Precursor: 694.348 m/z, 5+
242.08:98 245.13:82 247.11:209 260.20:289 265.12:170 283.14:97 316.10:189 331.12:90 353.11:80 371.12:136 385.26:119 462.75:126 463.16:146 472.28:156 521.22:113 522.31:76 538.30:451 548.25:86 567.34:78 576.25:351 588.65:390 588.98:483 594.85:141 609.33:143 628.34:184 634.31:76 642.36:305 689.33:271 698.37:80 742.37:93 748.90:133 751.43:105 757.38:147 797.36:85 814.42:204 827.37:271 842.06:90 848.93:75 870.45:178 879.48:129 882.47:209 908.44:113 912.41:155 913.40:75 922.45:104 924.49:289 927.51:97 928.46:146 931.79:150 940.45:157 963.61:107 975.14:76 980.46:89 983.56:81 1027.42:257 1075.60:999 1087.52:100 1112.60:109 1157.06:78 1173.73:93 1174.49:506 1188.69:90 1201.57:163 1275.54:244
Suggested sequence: LLQDSGAPDGTLNIIHGQHEAVNFICDHPDIK - highly likely, 90%
Modified residues: none
Chemical formula: C151H235N43O49S
Monoisotopic mass: 3466.6940 Da
Intensity explained: 14%
From protein: Methylmalonate-semialdehyde/malonate-semialdehyde dehydrogenase [acylating], mitochondrial (ALDH6A1, Q02252)
Residues: 224-255
Taxon: Homo sapiens
Observed mass: 3466.704 Da
Identified fragments:
260.20 y2
472.28 y4
609.33 y5
814.42 b16-H2O 2+
827.37 y7
940.45 y8
980.46 y17 2+
1087.52 y9
1201.57 y10

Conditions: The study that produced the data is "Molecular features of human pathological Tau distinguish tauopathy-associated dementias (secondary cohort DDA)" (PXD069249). Species sampled: Homo sapiens. The sample: material: brain tissue, Brodmann area 39; extract: sarkosyl-insoluble fraction; clinical group: corticobasal degeneration. Proteins were digested with trypsin. Precursors were fragmented using HCD; instrument: Q Exactive HF.